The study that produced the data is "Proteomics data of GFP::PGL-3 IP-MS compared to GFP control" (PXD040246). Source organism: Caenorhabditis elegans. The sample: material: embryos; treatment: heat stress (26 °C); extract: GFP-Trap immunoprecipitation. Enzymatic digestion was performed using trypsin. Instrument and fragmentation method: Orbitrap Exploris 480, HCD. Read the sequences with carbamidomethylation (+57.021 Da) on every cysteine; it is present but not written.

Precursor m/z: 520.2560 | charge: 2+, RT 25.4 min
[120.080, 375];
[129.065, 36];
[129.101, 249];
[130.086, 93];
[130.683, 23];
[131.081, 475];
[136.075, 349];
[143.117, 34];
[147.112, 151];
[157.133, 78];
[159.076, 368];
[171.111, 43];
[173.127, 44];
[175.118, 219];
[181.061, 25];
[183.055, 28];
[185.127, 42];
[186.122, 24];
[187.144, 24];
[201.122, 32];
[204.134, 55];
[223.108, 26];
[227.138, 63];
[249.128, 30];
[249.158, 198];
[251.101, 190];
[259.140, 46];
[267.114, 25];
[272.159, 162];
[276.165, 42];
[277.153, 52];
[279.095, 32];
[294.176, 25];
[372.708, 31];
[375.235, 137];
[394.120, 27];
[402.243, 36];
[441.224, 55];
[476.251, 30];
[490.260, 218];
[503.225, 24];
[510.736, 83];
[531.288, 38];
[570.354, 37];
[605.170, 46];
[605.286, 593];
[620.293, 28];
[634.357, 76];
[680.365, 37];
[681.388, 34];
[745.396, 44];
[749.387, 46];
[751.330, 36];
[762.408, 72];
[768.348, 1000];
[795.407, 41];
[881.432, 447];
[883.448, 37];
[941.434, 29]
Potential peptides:
1. SALYDDVTR [99%]
PTMs: none | Elemental formula: C44H70N12O17 | Calculated mass: 1038.4982 Da | Bond coverage: 7 of 8 | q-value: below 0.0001 | Measured neutral mass: 1038.497 Da
What each peak is:
131.08 → a2
136.08 → imm. Y
157.13 → int AL-CO
159.08 → b2
173.13 → int VT-CO
175.12 → y1
185.13 → int AL
201.12 → int VT
249.16 → int LY-CO
251.10 → int YD-CO
259.14 → y2-NH3
272.16 → b3
276.17 → y2
277.15 → int LY
279.10 → int YD
375.24 → y3
394.12 → int YDD
441.22 → y7 2+
490.26 → y4
605.29 → y5
751.33 → y6-NH3
768.35 → y6
881.43 → y7